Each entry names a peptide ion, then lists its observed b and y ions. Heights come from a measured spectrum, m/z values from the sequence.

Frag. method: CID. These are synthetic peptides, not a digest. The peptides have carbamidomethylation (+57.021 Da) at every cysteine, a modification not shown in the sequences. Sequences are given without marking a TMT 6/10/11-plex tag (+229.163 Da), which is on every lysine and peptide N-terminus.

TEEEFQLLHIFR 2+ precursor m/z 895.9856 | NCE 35
    322.187(10) y2
    331.218(13) b1
    399.753(1) y6^2
    435.271(13) y3
    460.260(33) b2
    463.782(1) y7^2
    537.316(3) y8^2
    572.330(54) y4
    589.303(45) b3
    601.838(2) y9^2
    678.854(72) b9^2
    685.414(27) y5
    718.346(59) b4
    730.880(5) y11^2
    735.396(38) b10^2
    798.498(31) y6
    808.930(18) b11^2
    865.414(53) b5
    926.557(30) y7
    993.473(50) b6
    1073.625(59) y8
    1106.557(62) b7
    1202.668(56) y9
    1219.641(100) b8
    1331.711(55) y10
    1356.700(18) b9
    1460.753(25) y11
    1469.784(12) b10
    1616.852(33) b11

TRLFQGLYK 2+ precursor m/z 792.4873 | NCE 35
    331.218(19) b1
    376.276(100) y1
    466.779(6) b6^2
    487.319(31) b2
    523.321(12) b7^2
    539.339(81) y2
    600.403(12) b3
    604.853(12) b8^2
    627.382(38) y8^2
    652.423(31) y3
    709.445(100) y4
    747.471(38) b4
    837.503(31) y5
    875.530(38) b5
    932.552(19) b6
    984.572(62) y6
    1045.636(44) b7
    1097.656(94) y7
    1208.699(81) b8
    1253.757(12) y8

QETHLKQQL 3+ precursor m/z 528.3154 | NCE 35
    358.229(9) b1
    363.193(82) b4^2
    388.219(9) y3
    419.735(32) b5^2
    429.784(5) y5^2
    487.271(100) b2
    498.314(23) y6^2
    548.837(95) y7^2
    588.319(36) b3
    598.364(95) b6^2
    662.393(68) b7^2
    725.378(32) b4
    726.422(18) b8^2
    745.477(59) y4
    838.462(5) b5
    858.561(32) y5

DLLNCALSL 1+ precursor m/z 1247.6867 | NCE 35
    458.281(7) b2
    571.365(14) b3
    685.408(19) b4
    845.439(27) b5
    903.497(2) y8
    916.476(61) b6
    1029.560(100) b7
    1116.592(83) b8